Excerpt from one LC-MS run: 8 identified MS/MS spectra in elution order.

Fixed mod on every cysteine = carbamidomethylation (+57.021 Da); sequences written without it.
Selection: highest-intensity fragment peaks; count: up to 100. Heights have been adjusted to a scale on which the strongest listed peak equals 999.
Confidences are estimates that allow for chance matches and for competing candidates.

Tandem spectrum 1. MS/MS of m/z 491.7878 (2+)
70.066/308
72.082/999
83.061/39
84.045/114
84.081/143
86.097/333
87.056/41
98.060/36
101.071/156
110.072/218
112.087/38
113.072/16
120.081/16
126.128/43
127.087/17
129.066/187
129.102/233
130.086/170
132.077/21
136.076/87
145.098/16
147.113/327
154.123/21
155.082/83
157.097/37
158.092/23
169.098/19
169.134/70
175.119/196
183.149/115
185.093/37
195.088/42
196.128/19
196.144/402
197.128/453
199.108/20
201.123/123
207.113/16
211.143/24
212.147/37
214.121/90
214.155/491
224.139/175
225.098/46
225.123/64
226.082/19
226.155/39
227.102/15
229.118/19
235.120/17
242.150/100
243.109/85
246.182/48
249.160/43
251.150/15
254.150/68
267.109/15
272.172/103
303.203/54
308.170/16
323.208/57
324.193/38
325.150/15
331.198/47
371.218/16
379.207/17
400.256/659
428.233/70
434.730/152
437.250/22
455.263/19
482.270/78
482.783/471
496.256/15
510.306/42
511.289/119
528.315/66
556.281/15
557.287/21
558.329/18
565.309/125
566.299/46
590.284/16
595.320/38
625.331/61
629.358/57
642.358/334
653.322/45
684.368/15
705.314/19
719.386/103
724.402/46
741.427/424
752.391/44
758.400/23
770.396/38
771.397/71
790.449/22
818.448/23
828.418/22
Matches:
- QIVNQPGVK, probability 99%
Modified residues: none
Theoretical neutral mass: 981.5607 Da
Intensity explained: 65%
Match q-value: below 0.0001
Observed mass: 981.561 Da
Marked peaks:
m/z 72.082: imm V
m/z 400.256: y4
m/z 214.155: a2
m/z 482.783: p-H2O 2+
m/z 741.427: y7
m/z 642.358: y6
m/z 86.097: imm L/I
m/z 147.113: y1
m/z 70.066: imm P
m/z 129.102: y1-H2O
m/z 224.139: b2-H2O
m/z 130.086: y1-NH3
m/z 101.071: a1
m/z 84.081: imm K-NH3
m/z 565.309: b5-H2O
m/z 511.289: y5-NH3
m/z 84.045: imm Q-NH3
m/z 719.386: b7-H2O
m/z 242.150: b2
m/z 243.109: internal-NQ
m/z 155.082: internal-PG
m/z 254.150: internal-PGV
m/z 528.315: y5
m/z 225.123: b2-NH3
m/z 625.331: y6-NH3
m/z 323.208: b3-H2O
m/z 303.203: y3
m/z 246.182: y2
m/z 566.299: b5-NH3
m/z 724.402: y7-NH3
m/z 87.056: imm N
m/z 324.193: b3-NH3
m/z 157.097: internal-GV
m/z 818.448: b8-H2O
m/z 437.250: b4-H2O
m/z 455.263: b4
m/z 127.087: internal-PG-CO
m/z 371.218: y7 2+

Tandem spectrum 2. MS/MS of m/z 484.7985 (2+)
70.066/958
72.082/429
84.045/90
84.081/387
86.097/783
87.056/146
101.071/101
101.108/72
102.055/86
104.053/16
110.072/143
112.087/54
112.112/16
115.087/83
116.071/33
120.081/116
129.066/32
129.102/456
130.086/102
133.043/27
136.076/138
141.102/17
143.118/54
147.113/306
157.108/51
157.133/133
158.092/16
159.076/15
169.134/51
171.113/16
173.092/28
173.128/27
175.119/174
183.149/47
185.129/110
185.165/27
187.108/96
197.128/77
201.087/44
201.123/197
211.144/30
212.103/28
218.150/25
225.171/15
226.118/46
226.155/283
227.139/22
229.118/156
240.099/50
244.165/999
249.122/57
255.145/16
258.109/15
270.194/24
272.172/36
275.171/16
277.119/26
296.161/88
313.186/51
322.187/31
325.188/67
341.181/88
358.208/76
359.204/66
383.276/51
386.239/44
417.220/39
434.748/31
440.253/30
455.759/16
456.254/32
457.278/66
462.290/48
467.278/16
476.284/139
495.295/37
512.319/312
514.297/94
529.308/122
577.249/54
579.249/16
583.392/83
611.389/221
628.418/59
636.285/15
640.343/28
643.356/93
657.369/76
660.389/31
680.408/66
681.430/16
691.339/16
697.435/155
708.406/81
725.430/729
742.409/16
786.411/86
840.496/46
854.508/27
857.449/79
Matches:
- RILEVNPK, probability 99%
Modified residues: none
Theoretical neutral mass: 967.5815 Da
Intensity explained: 69%
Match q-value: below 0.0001
Observed mass: 967.582 Da
Marked peaks:
m/z 244.165: y2
m/z 70.066: imm P
m/z 86.097: imm L/I
m/z 725.430: b6
m/z 129.102: y1-H2O
m/z 72.082: imm V
m/z 84.081: imm K-NH3
m/z 512.319: b4
m/z 147.113: y1
m/z 226.155: y2-H2O
m/z 611.389: b5
m/z 201.123: internal-EV-CO
m/z 229.118: internal-EV
m/z 697.435: a6
m/z 87.056: imm N
m/z 476.284: p-NH3 2+
m/z 130.086: y1-NH3
m/z 84.045: imm E-H2O
m/z 341.181: y3-NH3
m/z 102.055: imm E
m/z 583.392: a5
m/z 708.406: b6-NH3
m/z 358.208: y3
m/z 101.108: imm K
m/z 457.278: y4
m/z 112.087: imm R-NH3
m/z 383.276: b3
m/z 495.295: b4-NH3
m/z 440.253: y4-NH3
m/z 212.103: internal-NP
m/z 270.194: b2
m/z 227.139: y2-NH3
Probably co-isolated: IAEQGLSPR (2+, m/z 485.77): y1 175.119, b2 185.129, y2 272.172, y3 359.204, y5 529.308, y6 657.369, y7 786.411, y8 857.449

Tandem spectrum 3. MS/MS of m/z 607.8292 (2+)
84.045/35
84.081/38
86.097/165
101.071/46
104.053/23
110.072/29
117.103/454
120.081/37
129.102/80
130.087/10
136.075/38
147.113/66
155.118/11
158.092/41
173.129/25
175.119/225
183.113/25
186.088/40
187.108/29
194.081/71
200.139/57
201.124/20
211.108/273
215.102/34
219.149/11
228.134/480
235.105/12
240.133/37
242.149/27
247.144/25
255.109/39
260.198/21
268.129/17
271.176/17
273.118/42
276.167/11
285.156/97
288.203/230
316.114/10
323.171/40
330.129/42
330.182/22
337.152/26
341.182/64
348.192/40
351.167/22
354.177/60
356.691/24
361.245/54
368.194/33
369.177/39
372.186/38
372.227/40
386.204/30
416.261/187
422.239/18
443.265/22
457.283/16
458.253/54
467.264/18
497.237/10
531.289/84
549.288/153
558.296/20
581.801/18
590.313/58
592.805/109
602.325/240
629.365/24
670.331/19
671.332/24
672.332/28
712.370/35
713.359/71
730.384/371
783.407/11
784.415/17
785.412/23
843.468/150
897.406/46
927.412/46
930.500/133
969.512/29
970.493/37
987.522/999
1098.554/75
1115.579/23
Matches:
- VQGSIQADQLR, probability 99%
Modified residues: none
Theoretical neutral mass: 1213.6415 Da
Intensity explained: 70%
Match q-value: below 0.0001
Observed mass: 1213.644 Da
Marked peaks:
m/z 987.522: y9
m/z 228.134: b2
m/z 730.384: y6
m/z 211.108: b2-NH3
m/z 602.325: y5
m/z 288.203: y2
m/z 175.119: y1
m/z 416.261: y3
m/z 86.097: imm L/I
m/z 549.288: y10-H2O 2+
m/z 843.468: y7
m/z 930.500: y8
m/z 285.156: b3
m/z 531.289: y4
m/z 1098.554: y10-NH3
m/z 713.359: y6-NH3
m/z 354.177: b4-H2O
m/z 200.139: a2
m/z 101.071: imm Q
m/z 273.118: internal-QGS
m/z 158.092: y1-NH3
m/z 186.088: internal-QG
m/z 255.109: internal-QGS-H2O
m/z 372.186: b4
m/z 970.493: y9-NH3
m/z 712.370: y6-H2O
m/z 84.045: imm Q-NH3
m/z 386.204: internal-QGSI
m/z 969.512: y9-H2O
m/z 242.149: internal-IQ
m/z 183.113: internal-SI-H2O
m/z 173.129: internal-SI-CO
m/z 356.691: y6-H2O 2+
m/z 1115.579: y10
m/z 201.124: internal-SI
m/z 558.296: y10 2+
m/z 467.264: b5-H2O
m/z 422.239: y7 2+
m/z 268.129: b3-NH3
m/z 271.176: y2-NH3

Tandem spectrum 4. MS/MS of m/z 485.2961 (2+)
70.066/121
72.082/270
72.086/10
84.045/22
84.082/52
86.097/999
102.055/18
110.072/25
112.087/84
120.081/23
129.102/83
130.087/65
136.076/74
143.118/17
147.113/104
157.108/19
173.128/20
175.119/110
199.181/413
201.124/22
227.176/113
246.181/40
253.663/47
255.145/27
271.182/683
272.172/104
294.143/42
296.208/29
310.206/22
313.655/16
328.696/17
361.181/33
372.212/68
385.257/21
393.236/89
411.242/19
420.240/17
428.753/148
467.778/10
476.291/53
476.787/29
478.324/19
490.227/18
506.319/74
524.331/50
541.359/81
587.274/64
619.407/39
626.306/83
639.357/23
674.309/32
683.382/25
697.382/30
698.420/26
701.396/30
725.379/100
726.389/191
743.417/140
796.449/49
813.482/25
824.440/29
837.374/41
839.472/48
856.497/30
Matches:
- LLSDLRPR, probability 99%
Modified residues: none
Theoretical neutral mass: 968.5767 Da
Intensity explained: 67%
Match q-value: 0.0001
Observed mass: 968.578 Da
Marked peaks:
m/z 86.097: imm L/I
m/z 271.182: y4 2+
m/z 199.181: a2
m/z 726.389: y6-NH3
m/z 428.753: y7 2+
m/z 743.417: y6
m/z 70.066: imm P
m/z 227.176: b2
m/z 175.119: y1
m/z 272.172: y2
m/z 112.087: imm R-NH3
m/z 541.359: y4
m/z 372.212: y6 2+
m/z 476.291: p-H2O 2+
m/z 524.331: y4-NH3
m/z 839.472: y7-NH3
m/z 856.497: y7
m/z 476.787: p-NH3 2+
m/z 255.145: y2-NH3
m/z 698.420: b6
m/z 639.357: y5-NH3
m/z 201.124: internal-LS
m/z 173.128: internal-LS-CO
m/z 157.108: y1-H2O
m/z 411.242: y3-NH3
m/z 328.696: y5 2+
m/z 420.240: y7-NH3 2+
Probably co-isolated: RVHLLYSPEGER (3+, m/z 485.93): y3 361.181, b3 393.236, y4 490.227, b4 506.319, y5 587.274, b5 619.407, y6 674.309, y7 837.374

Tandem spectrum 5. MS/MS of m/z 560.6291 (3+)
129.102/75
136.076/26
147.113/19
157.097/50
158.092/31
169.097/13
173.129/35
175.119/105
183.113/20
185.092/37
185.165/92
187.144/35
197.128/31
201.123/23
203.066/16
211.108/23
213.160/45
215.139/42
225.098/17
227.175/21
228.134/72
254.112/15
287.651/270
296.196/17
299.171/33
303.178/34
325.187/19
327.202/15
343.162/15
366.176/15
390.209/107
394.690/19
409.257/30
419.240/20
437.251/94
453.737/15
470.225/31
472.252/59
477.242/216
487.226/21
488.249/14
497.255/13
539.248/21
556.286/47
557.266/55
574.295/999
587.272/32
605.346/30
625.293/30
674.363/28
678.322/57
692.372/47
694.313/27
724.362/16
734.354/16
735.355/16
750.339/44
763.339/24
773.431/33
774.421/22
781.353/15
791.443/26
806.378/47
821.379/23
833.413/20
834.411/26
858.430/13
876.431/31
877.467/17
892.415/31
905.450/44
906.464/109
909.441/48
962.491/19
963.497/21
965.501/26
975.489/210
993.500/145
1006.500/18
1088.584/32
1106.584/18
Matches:
- VLSHPASVDSIPSSAGR, probability 99%
Modified residues: none
Theoretical neutral mass: 1678.8638 Da
Intensity explained: 71%
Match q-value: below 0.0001
Observed mass: 1678.865 Da
Marked peaks:
m/z 574.295: y6
m/z 287.651: y6 2+
m/z 477.242: y5
m/z 975.489: b10-H2O
m/z 993.500: b10
m/z 906.464: b9
m/z 390.209: y4
m/z 175.119: y1
m/z 437.251: b4
m/z 185.165: a2
m/z 557.266: y6-NH3
m/z 157.097: internal-PS-CO
m/z 556.286: y6-H2O
m/z 692.372: b7
m/z 213.160: b2
m/z 185.092: internal-PS
m/z 173.129: internal-LS-CO
m/z 303.178: y3
m/z 773.431: b8-H2O
m/z 158.092: y1-NH3
m/z 470.225: internal-PASVD
m/z 409.257: a4
m/z 605.346: b6
m/z 674.363: b7-H2O
m/z 965.501: a10
m/z 791.443: b8
m/z 201.123: internal-LS
m/z 183.113: internal-LS-H2O
m/z 419.240: b4-H2O
m/z 1106.584: b11
m/z 225.098: internal-SH
m/z 203.066: internal-DS
m/z 343.162: internal-PSSA
m/z 453.737: b9 2+
m/z 488.249: b10-H2O 2+
m/z 497.255: b10 2+
m/z 169.097: internal-PA

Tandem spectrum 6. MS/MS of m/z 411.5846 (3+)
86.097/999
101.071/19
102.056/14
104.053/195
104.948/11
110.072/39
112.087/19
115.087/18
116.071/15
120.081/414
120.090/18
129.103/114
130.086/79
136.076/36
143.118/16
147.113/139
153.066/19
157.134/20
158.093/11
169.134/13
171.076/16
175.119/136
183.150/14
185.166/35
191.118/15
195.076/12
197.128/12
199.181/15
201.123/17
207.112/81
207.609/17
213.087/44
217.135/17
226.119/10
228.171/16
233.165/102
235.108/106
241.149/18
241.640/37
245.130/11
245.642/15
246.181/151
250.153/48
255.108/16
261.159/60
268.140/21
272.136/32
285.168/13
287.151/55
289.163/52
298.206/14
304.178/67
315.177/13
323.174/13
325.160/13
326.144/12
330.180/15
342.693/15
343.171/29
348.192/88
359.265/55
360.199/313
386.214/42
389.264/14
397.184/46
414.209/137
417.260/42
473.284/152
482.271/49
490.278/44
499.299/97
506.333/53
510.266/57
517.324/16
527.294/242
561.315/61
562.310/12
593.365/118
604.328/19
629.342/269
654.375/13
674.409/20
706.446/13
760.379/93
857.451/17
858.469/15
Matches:
- QREILSFIVK, probability 99%
Modified residues: none
Theoretical neutral mass: 1231.7289 Da
Intensity explained: 59%
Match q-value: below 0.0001
Observed mass: 1231.732 Da
Marked peaks:
m/z 86.097: imm L/I
m/z 120.081: imm F
m/z 527.294: b4
m/z 246.181: y2
m/z 147.113: y1
m/z 414.209: b3
m/z 593.365: y5
m/z 129.103: y1-H2O
m/z 235.108: internal-SF
m/z 233.165: internal-FI-CO
m/z 499.299: a4
m/z 348.192: internal-LSF
m/z 207.112: internal-SF-CO
m/z 130.086: y1-NH3
m/z 261.159: internal-FI
m/z 510.266: b4-NH3
m/z 359.265: y3
m/z 506.333: y4
m/z 397.184: b3-NH3
m/z 386.214: a3
m/z 268.140: b2-NH3
m/z 101.071: a1
m/z 112.087: imm R-NH3
m/z 201.123: internal-LS
m/z 857.451: b7-NH3
m/z 207.609: b3 2+
m/z 228.171: y2-H2O
m/z 330.180: internal-LSF-H2O
m/z 102.056: imm E
m/z 285.168: b2
m/z 706.446: y6
Probably co-isolated: FRIPDMLANR (3+, m/z 411.56): y1 175.119, y2 289.163, b2 304.178, y3 360.199, b3 417.260, y4 473.284, y5 604.328, b5 629.342, b6 760.379

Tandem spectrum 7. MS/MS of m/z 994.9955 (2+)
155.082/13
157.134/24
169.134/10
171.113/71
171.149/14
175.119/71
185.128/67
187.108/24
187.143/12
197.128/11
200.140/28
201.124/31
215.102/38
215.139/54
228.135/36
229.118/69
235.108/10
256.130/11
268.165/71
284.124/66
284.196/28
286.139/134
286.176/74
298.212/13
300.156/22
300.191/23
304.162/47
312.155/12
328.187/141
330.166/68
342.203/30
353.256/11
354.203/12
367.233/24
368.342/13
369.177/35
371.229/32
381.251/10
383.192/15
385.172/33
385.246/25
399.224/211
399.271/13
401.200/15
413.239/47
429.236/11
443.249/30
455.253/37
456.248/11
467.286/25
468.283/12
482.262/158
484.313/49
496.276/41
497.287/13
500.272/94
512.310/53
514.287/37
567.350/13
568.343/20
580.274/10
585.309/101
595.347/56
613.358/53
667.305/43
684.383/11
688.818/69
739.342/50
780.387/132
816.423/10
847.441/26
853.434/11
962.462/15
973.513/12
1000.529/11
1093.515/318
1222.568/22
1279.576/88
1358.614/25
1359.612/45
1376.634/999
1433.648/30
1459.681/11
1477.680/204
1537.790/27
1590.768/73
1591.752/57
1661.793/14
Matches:
- LDVALTPGEPTDLSFEER, probability 99%
Modified residues: none
Theoretical neutral mass: 1987.9739 Da
Intensity explained: 76%
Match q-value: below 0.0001
Observed mass: 1987.976 Da
Marked peaks:
m/z 1376.634: y12
m/z 1093.515: y9
m/z 399.224: b4
m/z 1477.680: y13
m/z 328.187: b3
m/z 286.139: internal-DVA
m/z 780.387: y6
m/z 1279.576: y11
m/z 286.176: internal-ALT
m/z 1590.768: y14
m/z 175.119: y1
m/z 171.113: internal-VA
m/z 268.165: internal-ALT-H2O
m/z 688.818: y12 2+
m/z 229.118: b2
m/z 330.166: internal-TDL
m/z 185.128: internal-AL
m/z 284.124: internal-PGE
m/z 595.347: b6-H2O
m/z 215.139: internal-LT
m/z 512.310: b5
m/z 613.358: b6
m/z 739.342: y13 2+
m/z 484.313: a5
m/z 304.162: y2
m/z 1359.612: y12-NH3
m/z 667.305: y5
m/z 215.102: internal-DV
m/z 385.172: internal-TPGE
m/z 371.229: a4
m/z 201.124: a2
m/z 284.196: internal-VAL
m/z 1358.614: y12-H2O
m/z 385.246: internal-VALT
m/z 157.134: internal-AL-CO
m/z 187.108: internal-DV-CO
m/z 300.191: a3
m/z 1222.568: y10
m/z 1661.793: y15
m/z 155.082: internal-PG
m/z 187.143: internal-LT-CO
m/z 312.155: internal-TDL-H2O
m/z 1459.681: y13-H2O
m/z 197.128: internal-LT-H2O
m/z 256.130: internal-TPG
m/z 580.274: y4
m/z 235.108: internal-SF

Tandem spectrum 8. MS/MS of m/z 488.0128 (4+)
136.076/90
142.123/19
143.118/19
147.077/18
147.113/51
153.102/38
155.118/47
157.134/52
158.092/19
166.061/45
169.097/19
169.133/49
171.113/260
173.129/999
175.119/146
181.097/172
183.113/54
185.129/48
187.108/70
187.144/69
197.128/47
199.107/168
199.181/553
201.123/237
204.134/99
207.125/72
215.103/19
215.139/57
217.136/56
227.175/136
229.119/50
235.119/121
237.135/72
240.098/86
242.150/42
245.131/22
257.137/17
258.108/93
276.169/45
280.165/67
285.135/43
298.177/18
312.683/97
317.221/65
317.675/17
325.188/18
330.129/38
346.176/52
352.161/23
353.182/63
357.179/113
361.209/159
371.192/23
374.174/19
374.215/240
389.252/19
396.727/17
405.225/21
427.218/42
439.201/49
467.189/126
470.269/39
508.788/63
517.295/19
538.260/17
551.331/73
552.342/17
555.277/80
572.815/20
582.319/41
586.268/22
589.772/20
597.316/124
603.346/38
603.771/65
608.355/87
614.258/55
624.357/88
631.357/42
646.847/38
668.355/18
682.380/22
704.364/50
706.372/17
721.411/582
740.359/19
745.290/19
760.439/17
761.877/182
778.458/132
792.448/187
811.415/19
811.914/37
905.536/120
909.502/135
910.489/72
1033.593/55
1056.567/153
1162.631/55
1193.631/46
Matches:
- LITVDDVHFMGLGPHLGK, probability 99%
Modified residues: none
Theoretical neutral mass: 1948.0241 Da
Intensity explained: 27%
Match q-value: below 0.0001
Observed mass: 1948.022 Da
Marked peaks:
m/z 199.181: a2
m/z 761.877: y14 2+
m/z 1056.567: y10
m/z 227.175: b2
m/z 909.502: y9
m/z 778.458: y8
m/z 467.189: internal-DDVH
m/z 597.316: y11 2+
m/z 204.134: y2
m/z 608.355: y6
m/z 551.331: y5
m/z 187.108: y2-NH3
m/z 317.221: y3
m/z 147.113: y1
m/z 704.364: y13 2+
m/z 1193.631: y11
m/z 276.169: y5 2+
m/z 646.847: y12 2+
m/z 330.129: internal-VDD
m/z 811.914: y15 2+ 13C
m/z 352.161: internal-DVH
m/z 405.225: internal-LGPH
m/z 811.415: y15 2+
m/z 325.188: internal-GLGP

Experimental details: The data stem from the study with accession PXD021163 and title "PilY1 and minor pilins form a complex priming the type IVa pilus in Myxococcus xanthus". Source species: Myxococcus xanthus DK 1622. Cells lysed in 2% SLS at 95 °C, reduced (TCEP), alkylated (iodoacetamide), acetone precipitated, trypsin digested, C18 desalted; nanoLC C18 120 min gradient on Q Exactive Plus, data-dependent MS/MS, label-free quantification (iBAQ). Digested with trypsin.